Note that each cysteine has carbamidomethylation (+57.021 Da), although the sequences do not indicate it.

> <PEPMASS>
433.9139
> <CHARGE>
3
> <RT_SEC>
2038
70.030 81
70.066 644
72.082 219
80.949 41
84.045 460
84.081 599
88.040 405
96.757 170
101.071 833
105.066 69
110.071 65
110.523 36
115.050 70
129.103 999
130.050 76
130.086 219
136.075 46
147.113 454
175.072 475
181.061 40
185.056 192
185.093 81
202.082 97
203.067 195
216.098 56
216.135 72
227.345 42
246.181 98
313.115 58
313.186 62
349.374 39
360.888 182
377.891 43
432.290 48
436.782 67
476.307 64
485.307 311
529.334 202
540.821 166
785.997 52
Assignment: DSQPSKKPSVVK
Estimated confidence: 0.99
Mods: none
Elemental formula: C56H98N16O19
Monoisotopic mass: 1298.7194 Da
Error: +0.3 ppm
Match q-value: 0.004
Neutral mass: 1298.720 Da
Residues whose order the peaks leave open: D1-S2, S5-K7, P8-V10
Fragment annotation: {"70.066": "immonium P", "72.082": "immonium V", "84.045": "immonium Q-NH3", "84.081": "immonium K-NH3", "88.040": "a1", "101.071": "immonium Q", "129.103": "y1-H2O", "130.086": "y1-NH3", "147.113": "y1", "175.072": "a2", "185.056": "b2-H2O", "185.093": "int(PS)", "203.067": "b2", "216.098": "int(SQ)", "216.135": "int(SK)", "246.181": "y2", "313.115": "b3-H2O", "313.186": "int(PSK)", "436.782": "y8^2", "476.307": "y9-H2O^2", "485.307": "y9^2", "529.334": "y5", "540.821": "y10-NH3^2"}

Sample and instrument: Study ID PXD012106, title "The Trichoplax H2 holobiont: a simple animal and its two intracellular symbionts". The sample was sourced from Trichoplax sp. H2. The sample: material: whole animals. Cleavage enzyme: trypsin. Acquired on Q Exactive with HCD.